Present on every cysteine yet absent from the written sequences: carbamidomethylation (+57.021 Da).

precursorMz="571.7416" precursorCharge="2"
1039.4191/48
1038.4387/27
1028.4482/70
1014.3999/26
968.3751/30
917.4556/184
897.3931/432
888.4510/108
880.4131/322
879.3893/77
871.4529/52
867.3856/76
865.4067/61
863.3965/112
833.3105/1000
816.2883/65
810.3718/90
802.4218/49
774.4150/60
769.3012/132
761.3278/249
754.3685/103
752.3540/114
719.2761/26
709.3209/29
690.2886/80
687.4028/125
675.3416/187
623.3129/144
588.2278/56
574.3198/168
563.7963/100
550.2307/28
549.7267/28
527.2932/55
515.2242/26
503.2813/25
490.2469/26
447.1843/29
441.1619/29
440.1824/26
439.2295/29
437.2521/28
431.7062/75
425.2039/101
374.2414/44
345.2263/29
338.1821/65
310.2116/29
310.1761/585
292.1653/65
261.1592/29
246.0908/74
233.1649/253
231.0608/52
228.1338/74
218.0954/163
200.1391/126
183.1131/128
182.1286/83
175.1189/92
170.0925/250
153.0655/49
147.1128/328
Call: NMSTYVDYK, carrying a sodium ion in place of a proton (+21.982 Da) at an undetermined site
Estimated confidence: probable, 90%
Alternative assignments: none close
Annotated peaks:
  147.1128 y1
  218.0954 a2
  246.0908 b2
  292.1653 y2-H2O
  310.1761 y2
  447.1843 y3
  709.3209 y5
  810.3718 y6
  816.2883 b7-NH3
  833.3105 b7
  879.3893 y7-H2O
  897.3931 y7

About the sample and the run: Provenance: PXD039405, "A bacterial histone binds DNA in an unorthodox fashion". Proteins were proteolysed with trypsin. Precursors were fragmented using HCD.